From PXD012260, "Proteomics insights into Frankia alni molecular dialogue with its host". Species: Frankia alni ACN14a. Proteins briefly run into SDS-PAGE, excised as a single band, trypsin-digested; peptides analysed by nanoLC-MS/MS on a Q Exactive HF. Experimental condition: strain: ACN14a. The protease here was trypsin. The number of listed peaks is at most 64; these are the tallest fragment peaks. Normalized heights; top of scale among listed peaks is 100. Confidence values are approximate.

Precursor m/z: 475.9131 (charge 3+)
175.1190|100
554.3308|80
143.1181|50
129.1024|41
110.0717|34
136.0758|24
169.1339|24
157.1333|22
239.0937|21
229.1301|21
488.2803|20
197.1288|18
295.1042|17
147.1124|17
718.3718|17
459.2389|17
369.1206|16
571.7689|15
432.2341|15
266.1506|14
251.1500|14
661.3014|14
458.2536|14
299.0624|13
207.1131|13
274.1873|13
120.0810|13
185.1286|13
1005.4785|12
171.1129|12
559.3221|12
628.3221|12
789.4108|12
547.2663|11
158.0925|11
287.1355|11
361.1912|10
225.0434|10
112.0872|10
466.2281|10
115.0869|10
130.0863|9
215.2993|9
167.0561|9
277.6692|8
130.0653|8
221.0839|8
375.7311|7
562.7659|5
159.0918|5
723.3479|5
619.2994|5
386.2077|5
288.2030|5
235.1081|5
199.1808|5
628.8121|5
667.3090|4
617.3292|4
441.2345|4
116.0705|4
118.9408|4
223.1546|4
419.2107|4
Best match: GILHSEKNDAWR, probability 0.99
PTMs: none | Molecular formula: C62H96N20O19 | Monoisotopic mass: 1424.7161 Da | Error: +1.0 ppm | Backbone bonds with an ion: 9 of 11 | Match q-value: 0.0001 | Protein's organism: Frankia alni
Assigned peaks: 175.12: y1; 361.19: y2; 432.23: y3; 547.27: y4; 661.30: y5; 789.41: y6; 1005.48: y8; 571.77: y9 2+; 628.32: y10 2+; 419.21: y10 3+; 171.11: b2; 158.09: y1-NH3; 562.77: y9-H2O 2+; 619.30: y10-H2O 2+; 143.12: a2; 110.07: immonium H; 112.09: immonium R-NH3; 159.09: immonium W